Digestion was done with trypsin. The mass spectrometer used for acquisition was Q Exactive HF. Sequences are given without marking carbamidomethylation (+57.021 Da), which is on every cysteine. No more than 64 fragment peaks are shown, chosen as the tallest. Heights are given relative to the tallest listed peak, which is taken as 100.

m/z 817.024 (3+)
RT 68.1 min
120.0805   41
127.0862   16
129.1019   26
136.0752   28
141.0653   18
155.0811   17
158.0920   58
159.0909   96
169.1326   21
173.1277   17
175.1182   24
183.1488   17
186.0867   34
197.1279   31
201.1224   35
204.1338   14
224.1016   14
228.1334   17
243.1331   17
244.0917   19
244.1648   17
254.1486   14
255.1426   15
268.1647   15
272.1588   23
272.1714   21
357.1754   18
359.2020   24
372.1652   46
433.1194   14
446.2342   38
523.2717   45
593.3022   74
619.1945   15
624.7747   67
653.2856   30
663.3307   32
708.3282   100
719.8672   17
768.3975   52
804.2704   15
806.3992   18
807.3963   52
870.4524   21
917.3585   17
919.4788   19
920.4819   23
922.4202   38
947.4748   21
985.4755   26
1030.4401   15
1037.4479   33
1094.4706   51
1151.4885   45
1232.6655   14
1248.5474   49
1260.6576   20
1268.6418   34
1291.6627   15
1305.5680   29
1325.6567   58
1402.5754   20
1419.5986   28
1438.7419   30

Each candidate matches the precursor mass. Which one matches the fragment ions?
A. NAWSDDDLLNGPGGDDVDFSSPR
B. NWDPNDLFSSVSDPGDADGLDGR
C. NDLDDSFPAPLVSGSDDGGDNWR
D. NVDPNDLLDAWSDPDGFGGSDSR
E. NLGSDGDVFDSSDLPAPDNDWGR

Answer: A, NAWSDDDLLNGPGGDDVDFSSPR. Count the b and y ions that match: 21 for A, 1 for B, 1 for C, 1 for D and 2 for E.

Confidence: firm
Peak assignments: 120.0805 is immonium F | 127.0862 is int. GP-CO | 155.0811 is int. GP | 158.0920 is a2 | 159.0909 is immonium W | 175.1182 is y1 | 186.0867 is b2 | 228.1334 is int. LN | 255.1426 is y2-NH3 | 272.1714 is y2 | 359.2020 is y3 | 372.1652 is b3 | 433.1194 is int. SDDD | 446.2342 is y4 | 593.3022 is y5 | 624.7747 is y12++ | 653.2856 is y13++ | 708.3282 is y6 | 804.2704 is b7 | 807.3963 is y7 | 917.3585 is b8 | 922.4202 is y8 | 1030.4401 is b9 | 1037.4479 is y9 | 1094.4706 is y10 | 1151.4885 is y11 | 1248.5474 is y12 | 1305.5680 is y13 | 1402.5754 is y14-NH3 | 1419.5986 is y14